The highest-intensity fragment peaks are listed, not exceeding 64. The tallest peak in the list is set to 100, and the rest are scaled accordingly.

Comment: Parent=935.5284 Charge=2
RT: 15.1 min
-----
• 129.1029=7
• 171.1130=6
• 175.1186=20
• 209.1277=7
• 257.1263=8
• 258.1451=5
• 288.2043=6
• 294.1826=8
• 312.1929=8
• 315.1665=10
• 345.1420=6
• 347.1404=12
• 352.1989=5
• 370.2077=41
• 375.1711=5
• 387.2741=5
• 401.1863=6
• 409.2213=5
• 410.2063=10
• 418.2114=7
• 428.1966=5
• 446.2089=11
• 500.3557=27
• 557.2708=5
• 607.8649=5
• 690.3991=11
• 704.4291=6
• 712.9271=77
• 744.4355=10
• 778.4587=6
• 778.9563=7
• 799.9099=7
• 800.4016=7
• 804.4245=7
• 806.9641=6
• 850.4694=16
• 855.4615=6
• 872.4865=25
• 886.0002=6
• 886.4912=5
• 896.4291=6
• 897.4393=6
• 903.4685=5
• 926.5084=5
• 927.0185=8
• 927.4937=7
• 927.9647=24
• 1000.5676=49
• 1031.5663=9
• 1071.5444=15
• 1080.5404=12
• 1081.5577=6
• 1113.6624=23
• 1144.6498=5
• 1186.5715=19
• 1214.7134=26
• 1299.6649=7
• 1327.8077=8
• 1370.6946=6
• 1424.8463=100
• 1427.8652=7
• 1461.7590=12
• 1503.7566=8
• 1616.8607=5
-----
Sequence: VASGMPLTLKQEDIVIR - 0.99
Formula: C82H144N22O25S | Monoisotopic mass: 1869.0394 Da | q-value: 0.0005 | Measured neutral mass: 1869.042 Da
Annotation: 175.1186 [y1] | 288.2043 [y2] | 387.2741 [y3] | 500.3557 [y4] | 744.4355 [y6] | 872.4865 [y7] | 1000.5676 [y8] | 1113.6624 [y9] | 1214.7134 [y10] | 607.8649 [y10++] | 1327.8077 [y11] | 1424.8463 [y12] | 712.9271 [y12++] | 778.4587 [y13++] | 806.9641 [y14++] | 850.4694 [y15++] | 886.0002 [y16++] | 171.1130 [b2] | 258.1451 [b3] | 315.1665 [b4] | 446.2089 [b5] | 1370.6946 [b13] | 855.4615 [y7-NH3] | 428.1966 [b5-H2O] | 418.2114 [a5] | 926.5084 [precursor-H2O++] | 927.0185 [precursor-NH3++] | 294.1826 [internal-PLT-H2O] | 312.1929 [internal-PLT] | 347.1404 [internal-ASGM] | 778.9563 [y13++ M+1]

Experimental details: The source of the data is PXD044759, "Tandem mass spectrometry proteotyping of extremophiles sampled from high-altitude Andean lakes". Environmental isolates cultivated from high-altitude Andean lakes were identified by tandem mass spectrometry proteotyping and compared with 16S rRNA gene sequencing. This dataset holds the shotgun proteome of isolate SS13, a potential new genus related to Chromatiaceae/Alteromonadaceae, searched against a Rheinheimera pan-proteome and its own genome-derived database. Experimental condition: organism: unclassified Chromatiaceae bacterium; strain: isolate SS13; material: cells. The protease used was trypsin. Data were collected on Q Exactive HF.